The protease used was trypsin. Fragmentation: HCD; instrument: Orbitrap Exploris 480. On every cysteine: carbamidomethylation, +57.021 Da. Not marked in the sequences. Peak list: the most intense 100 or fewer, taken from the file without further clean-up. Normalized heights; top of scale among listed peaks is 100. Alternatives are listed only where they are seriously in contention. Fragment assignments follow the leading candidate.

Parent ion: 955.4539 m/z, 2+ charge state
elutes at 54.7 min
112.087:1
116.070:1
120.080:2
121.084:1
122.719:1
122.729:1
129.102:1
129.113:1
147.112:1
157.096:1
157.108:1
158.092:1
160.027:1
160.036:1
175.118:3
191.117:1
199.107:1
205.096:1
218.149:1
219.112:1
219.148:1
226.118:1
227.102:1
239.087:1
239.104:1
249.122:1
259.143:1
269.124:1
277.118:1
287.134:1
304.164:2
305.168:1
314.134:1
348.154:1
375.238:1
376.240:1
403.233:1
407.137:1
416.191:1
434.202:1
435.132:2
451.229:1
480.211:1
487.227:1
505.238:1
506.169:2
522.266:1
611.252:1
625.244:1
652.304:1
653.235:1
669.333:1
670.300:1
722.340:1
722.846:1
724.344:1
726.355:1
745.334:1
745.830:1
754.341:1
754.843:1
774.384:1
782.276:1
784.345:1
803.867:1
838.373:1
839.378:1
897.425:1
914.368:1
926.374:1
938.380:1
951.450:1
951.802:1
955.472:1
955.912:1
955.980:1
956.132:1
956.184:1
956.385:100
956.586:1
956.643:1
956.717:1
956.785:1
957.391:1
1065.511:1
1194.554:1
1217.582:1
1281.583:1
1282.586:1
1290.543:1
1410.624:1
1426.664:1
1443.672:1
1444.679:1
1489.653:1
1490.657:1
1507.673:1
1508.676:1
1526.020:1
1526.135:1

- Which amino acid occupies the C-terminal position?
  It is lysine (K).

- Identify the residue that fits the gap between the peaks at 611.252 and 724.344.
  The observed gap, 113.092, agrees with the residue mass of leucine or isoleucine (L/I), 113.084.

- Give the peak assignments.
  120.080: immonium F
304.164: b3
1507.673: y13
1443.672: y13-64
754.341: y13^2+
1508.676: y13 13C
375.238: a4
1281.583: y11
1444.679: y13-64 13C
754.843: y13^2+ 13C
838.373: y7
611.252: y5
722.340: y13-64^2+
1065.511: y9
1217.582: y11-64
403.233: b4
1410.624: y12
1194.554: y10
803.867: y14^2+
218.149: y2
305.168: b3 13C
951.450: y8
722.846: y13-64^2+ 13C
774.384: y7-64
1282.586: y11 13C
480.211: y4
147.112: y1
724.344: y6
745.334: y13-18^2+
129.102: a2
745.830: y13-18^2+ 13C
157.096: b2
1490.657: y13-17
1489.653: y13-18
670.300: int(PESENL)
376.240: a4 13C
839.378: y7 13C
314.134: int(PES)
121.084: immonium F 13C

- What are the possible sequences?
  VGFVPESENLNIMM[+15.9949]DAK, 0.95

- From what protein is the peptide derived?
  (rape) hypothetical protein (DARMORV10_A09P17870.1, A0A816NWJ7, Brassica napus), residues 87 to 103 (shared; other genes: 1).

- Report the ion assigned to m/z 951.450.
  At m/z 951.450 the ion is y8, which denotes the last 8 residues (LNIMMDAK), charge 1+.